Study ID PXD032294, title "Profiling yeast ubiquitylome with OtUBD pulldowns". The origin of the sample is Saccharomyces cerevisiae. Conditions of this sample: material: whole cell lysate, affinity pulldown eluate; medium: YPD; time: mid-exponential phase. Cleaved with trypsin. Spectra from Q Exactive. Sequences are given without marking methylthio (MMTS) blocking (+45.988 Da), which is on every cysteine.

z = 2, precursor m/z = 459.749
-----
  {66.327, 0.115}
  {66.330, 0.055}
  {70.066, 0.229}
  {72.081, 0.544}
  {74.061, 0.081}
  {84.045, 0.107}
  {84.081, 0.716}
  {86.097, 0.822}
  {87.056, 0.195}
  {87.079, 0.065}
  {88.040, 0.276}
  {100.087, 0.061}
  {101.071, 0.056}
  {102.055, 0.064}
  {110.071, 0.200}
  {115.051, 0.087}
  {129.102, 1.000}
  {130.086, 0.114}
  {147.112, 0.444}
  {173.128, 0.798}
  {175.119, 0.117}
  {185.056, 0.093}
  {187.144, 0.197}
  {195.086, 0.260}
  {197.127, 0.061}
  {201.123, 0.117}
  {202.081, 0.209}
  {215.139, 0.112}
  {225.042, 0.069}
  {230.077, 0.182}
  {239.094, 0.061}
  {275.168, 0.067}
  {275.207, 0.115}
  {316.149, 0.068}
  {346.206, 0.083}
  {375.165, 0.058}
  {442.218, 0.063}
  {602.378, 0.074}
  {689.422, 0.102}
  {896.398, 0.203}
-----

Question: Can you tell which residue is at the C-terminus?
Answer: Lysine (K)

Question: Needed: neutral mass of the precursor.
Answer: That works out to 917.483 Da: (m/z − 1.00728) × 2.

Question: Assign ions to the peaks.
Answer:
  147.112 y1
  275.207 y2
  602.378 y5
  689.422 y6
  230.077 b2
  129.102 y1-18
  130.086 y1-17
  87.056 a1
  202.081 a2
  316.149 internal-SDL
  72.081 imm. V
  84.081 imm. K-17
  86.097 imm. L/I
  88.040 imm. D

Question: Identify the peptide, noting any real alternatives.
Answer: NDSDLVKK
Estimated confidence: good, 95%

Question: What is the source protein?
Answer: Ceramide synthase LAC1 (LAC1, P28496), residues 63 to 70.

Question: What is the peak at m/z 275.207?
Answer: The peak at m/z 275.207 is y2: the last 2 residues (KK), charge 1+.

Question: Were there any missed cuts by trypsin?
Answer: Uncut after K7; total 1.